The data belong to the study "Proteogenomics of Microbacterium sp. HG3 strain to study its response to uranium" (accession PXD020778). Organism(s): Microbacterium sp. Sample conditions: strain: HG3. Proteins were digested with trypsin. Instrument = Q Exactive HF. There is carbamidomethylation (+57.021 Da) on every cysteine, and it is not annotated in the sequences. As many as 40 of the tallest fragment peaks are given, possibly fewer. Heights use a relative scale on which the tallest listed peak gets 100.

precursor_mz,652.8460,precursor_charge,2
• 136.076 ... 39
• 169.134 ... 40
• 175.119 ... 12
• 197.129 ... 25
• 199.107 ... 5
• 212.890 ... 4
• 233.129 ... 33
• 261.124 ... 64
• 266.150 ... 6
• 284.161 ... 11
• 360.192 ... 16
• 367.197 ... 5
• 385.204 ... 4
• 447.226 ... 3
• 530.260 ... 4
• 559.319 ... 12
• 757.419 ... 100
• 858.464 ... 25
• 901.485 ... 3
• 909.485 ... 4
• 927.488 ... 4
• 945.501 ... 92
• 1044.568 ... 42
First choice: YPVSTPTPTVSR, probability 0.99
Formula: C58H93N15O19
Calculated monoisotopic mass: 1303.6772 Da
Precursor error: +0.2 ppm
Matched intensity: 96%
Bond coverage: 6 of 11
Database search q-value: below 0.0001
Order not shown by the fragments: Y1-P2, P6-T7, P8-S11
Ion assignments:
- y1, 175.119
- y5, 559.319
- y7, 757.419
- y8, 858.464
- y9, 945.501
- y10, 1044.568
- b2, 261.124
- b3, 360.192
- b4, 447.226
- y9-18, 927.488
- b5-18, 530.260
- a2, 233.129
- PV-28 internal, 169.134
- PV internal, 197.129
- TP internal, 199.107
- PVS-18 internal, 266.150
- PVS internal, 284.161
- immonium Y, 136.076